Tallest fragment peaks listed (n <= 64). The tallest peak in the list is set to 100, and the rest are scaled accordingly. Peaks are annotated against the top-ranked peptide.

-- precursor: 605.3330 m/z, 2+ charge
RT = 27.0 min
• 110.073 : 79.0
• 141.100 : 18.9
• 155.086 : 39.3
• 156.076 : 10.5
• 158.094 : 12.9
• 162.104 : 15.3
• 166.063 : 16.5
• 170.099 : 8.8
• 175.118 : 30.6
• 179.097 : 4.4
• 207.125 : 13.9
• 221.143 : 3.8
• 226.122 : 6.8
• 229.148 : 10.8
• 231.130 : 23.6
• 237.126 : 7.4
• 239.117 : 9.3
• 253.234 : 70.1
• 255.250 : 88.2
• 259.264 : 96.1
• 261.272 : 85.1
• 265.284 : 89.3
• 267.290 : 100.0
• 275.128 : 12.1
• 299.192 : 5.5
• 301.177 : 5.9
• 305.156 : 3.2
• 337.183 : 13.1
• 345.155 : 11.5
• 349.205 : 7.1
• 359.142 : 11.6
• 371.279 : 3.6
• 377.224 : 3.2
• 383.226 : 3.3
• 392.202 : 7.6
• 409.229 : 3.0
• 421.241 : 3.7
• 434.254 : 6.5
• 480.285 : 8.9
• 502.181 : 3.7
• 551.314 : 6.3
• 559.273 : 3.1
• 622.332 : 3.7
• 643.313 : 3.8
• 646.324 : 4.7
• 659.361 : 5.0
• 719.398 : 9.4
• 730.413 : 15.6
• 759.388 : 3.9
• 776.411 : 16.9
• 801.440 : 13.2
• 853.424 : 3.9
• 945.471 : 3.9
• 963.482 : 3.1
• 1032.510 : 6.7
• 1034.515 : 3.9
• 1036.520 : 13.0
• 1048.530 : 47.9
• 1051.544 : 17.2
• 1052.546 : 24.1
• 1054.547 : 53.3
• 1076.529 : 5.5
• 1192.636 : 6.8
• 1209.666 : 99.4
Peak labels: 175.118 -> y1, 409.229 -> y3, 551.314 -> y5, 622.332 -> y6, 719.398 -> y7, 776.411 -> y8, 434.254 -> b1, 659.361 -> b4, 730.413 -> b5, 801.440 -> b6, 158.094 -> y1-NH3, 392.202 -> y3-NH3, 759.388 -> y8-NH3, 1209.666 -> precursor, 110.073 -> imm(H)
Interpretation: (tmtpro)-EGPAAAPHR - very high, 99%
PTMs: a TMTpro tag on the N-terminus
Theoretical neutral mass: 1208.6587 Da
Explained intensity: 24%
Bonds covered: 7 of 8
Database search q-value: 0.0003
Organism: Cricetulus griseus
Neutral mass: 1208.651 Da
Order not shown by the fragments: P7-H8

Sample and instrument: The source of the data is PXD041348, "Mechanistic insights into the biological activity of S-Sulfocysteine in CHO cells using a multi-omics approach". Taxonomy: Cricetulus griseus. Peptides were produced with trypsin as the protease. Instrument for these spectra: timsTOF Pro.